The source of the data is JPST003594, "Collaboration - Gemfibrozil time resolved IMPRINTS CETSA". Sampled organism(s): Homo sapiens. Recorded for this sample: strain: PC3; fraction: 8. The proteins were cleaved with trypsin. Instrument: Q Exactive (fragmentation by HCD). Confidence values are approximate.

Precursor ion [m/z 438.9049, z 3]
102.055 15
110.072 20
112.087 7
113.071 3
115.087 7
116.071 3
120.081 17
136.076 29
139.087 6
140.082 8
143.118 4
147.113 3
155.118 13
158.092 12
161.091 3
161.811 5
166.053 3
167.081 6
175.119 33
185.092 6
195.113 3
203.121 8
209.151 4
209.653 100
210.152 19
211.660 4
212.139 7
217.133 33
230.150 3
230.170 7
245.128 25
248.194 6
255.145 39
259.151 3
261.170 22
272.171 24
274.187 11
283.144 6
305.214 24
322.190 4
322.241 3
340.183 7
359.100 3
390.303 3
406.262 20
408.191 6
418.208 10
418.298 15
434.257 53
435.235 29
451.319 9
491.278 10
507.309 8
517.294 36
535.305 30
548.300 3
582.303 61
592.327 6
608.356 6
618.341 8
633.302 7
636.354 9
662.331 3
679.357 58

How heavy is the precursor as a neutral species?
Neutral mass: 1313.693 Da; formula: (m/z − 1.00728) × 3.

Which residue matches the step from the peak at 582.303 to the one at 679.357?
They sit 97.054 apart, and that matches proline (P) (residue mass 97.053).

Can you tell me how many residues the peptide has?
Residues: 8.

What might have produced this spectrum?
[TMTpro]-ETTPFYPR, probability 99%

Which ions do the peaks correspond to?
102.06 -> immonium E, 112.09 -> immonium R-NH3, 120.08 -> immonium F, 136.08 -> immonium Y, 158.09 -> y1-NH3, 175.12 -> y1, 217.13 -> int. PF-CO, 245.13 -> int. PF, 255.15 -> y2-NH3, 272.17 -> y2, 283.14 -> y4-NH3^2, 305.21 -> intact tag, 340.18 -> y5^2, 406.26 -> a1, 408.19 -> int. PFY, 418.21 -> y3-NH3, 434.26 -> b1, 435.24 -> y3, 507.31 -> a2, 517.29 -> b2-H2O, 535.31 -> b2, 582.30 -> y4, 608.36 -> a3, 618.34 -> b3-H2O, 636.35 -> b3, 662.33 -> y5-NH3, 679.36 -> y5